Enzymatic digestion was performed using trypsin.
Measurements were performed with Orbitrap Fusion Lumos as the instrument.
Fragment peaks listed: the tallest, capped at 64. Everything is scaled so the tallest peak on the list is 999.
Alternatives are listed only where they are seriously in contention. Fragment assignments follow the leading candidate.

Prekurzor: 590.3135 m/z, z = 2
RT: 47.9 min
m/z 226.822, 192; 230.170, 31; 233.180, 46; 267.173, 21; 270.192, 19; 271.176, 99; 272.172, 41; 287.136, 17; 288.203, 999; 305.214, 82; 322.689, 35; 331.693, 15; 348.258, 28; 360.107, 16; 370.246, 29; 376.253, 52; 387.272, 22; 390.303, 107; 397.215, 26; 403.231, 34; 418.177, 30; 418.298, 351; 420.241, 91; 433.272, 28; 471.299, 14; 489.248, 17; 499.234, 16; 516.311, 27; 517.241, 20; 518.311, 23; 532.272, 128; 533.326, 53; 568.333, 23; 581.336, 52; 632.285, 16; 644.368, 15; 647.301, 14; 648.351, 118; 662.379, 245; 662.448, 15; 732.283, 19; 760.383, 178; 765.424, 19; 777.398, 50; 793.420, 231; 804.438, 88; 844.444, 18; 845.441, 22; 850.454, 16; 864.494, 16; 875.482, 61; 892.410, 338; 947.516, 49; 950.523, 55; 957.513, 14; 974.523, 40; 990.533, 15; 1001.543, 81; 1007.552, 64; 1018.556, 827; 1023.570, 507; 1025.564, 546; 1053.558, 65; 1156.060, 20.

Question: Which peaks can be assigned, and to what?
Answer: 288.203 y2; 403.231 y3; 532.272 y4; 647.301 y5; 760.383 y6; 420.241 b1; 533.326 b2; 648.351 b3; 777.398 b4; 270.192 y2-18; 271.176 y2-17; 360.107 int. DED; 305.214 intact tag

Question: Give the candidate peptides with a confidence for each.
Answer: [TMTpro]-DLDEDIR [confident]
Apparently also in the isolation window: [TMTpro]-AGTQMVIR/2 at m/z 590.35, with 387.272 y3; 433.272 b2; 518.311 y4; 662.379 b4; 793.420 b5; 804.438 y7